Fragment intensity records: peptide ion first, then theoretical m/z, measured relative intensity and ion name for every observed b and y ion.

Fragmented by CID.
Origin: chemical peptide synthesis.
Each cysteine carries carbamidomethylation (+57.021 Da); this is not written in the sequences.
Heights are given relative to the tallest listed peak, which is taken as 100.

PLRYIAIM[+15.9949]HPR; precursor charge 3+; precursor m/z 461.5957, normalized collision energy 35
175.119; 11 = y1 | 184.126; 1 = b3²⁺ | 205.119; 7 = y3²⁺ | 211.144; 2 = b2 | 265.658; 3 = b4²⁺ | 272.172; 47 = y2 |
278.637; 13 = y4²⁺ | 322.200; 12 = b5²⁺ | 335.179; 20 = y5²⁺ | 357.719; 37 = b6²⁺ | 367.245; 5 = b3 | 370.697; 11 = y6²⁺ |
409.231; 69 = y3 | 414.261; 17 = b7²⁺ | 427.239; 2 = y7²⁺ | 487.778; 12 = b8²⁺ | 508.771; 2 = y8²⁺ | 530.309; 5 = b4 |
556.266; 100 = y4 | 556.308; 100 = b9²⁺ | 586.821; 16 = y9²⁺ | 604.834; 2 = b10²⁺ | 643.364; 35 = y10²⁺ | 643.393; 35 = b5 |
669.350; 18 = y5 | 714.430; 74 = b6 | 740.387; 13 = y6 | 827.514; 17 = b7 | 853.471; 1 = y7 | 974.549; 11 = b8

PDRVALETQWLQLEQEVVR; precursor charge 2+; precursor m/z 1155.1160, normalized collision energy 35
369.188; 9 = b3 | 373.256; 8 = y3 | 468.257; 5 = b4 | 502.298; 4 = y4 | 539.294; 7 = b5 | 557.317; 1 = y9²⁺ |
598.807; 1 = b10²⁺ | 630.357; 48 = y5 | 650.356; 1 = y10²⁺ | 652.378; 13 = b6 | 714.386; 1 = y11²⁺ | 719.378; 3 = b12²⁺ |
759.400; 11 = y6 | 775.920; 1 = b13²⁺ | 781.420; 53 = b7 | 829.431; 1 = y13²⁺ | 840.441; 4 = b14²⁺ | 872.484; 16 = y7 |
882.468; 7 = b8 | 885.973; 1 = y14²⁺ | 904.471; 2 = b15²⁺ | 921.491; 1 = y15²⁺ | 968.992; 5 = b16²⁺ | 971.026; 1 = y16²⁺ |
1000.542; 22 = y8 | 1010.527; 20 = b9 | 1018.526; 4 = b17²⁺ | 1113.626; 32 = y9 | 1196.606; 15 = b10 | 1299.706; 39 = y10 |
1309.690; 22 = b11 | 1427.764; 18 = y11 | 1437.749; 23 = b12 | 1528.812; 100 = y12 | 1550.833; 13 = b13 | 1657.854; 27 = y13 |
1679.875; 50 = b14 | 1770.938; 15 = y14 | 1807.934; 5 = b15 | 1841.976; 18 = y15 | 1936.976; 19 = b16 | 1941.044; 20 = y16

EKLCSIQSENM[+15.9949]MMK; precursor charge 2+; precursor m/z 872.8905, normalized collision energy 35
258.145; 3 = b2 | 278.153; 5 = y2 | 371.229; 34 = b3 | 409.194; 13 = y3 | 430.221; 10 = b7²⁺ | 531.260; 25 = b4 |
538.258; 3 = b9²⁺ | 556.229; 15 = y4 | 564.248; 2 = y9²⁺ | 595.280; 11 = b10²⁺ | 607.764; 6 = y10²⁺ | 618.292; 10 = b5 |
668.797; 7 = b11²⁺ | 670.272; 41 = y5 | 687.780; 15 = y11²⁺ | 731.376; 27 = b6 | 734.317; 4 = b12²⁺ | 744.322; 42 = y12²⁺ |
799.315; 30 = y6 | 808.369; 100 = y13²⁺ | 859.434; 28 = b7 | 886.347; 92 = y7 | 946.466; 14 = b8 | 1014.405; 83 = y8 |
1075.509; 25 = b9 | 1127.489; 37 = y9 | 1189.552; 11 = b10 | 1214.521; 71 = y10 | 1336.587; 3 = b11 | 1374.552; 65 = y11 |
1467.628; 11 = b12 | 1487.636; 40 = y12 | 1598.668; 18 = b13 | 1615.731; 1 = y13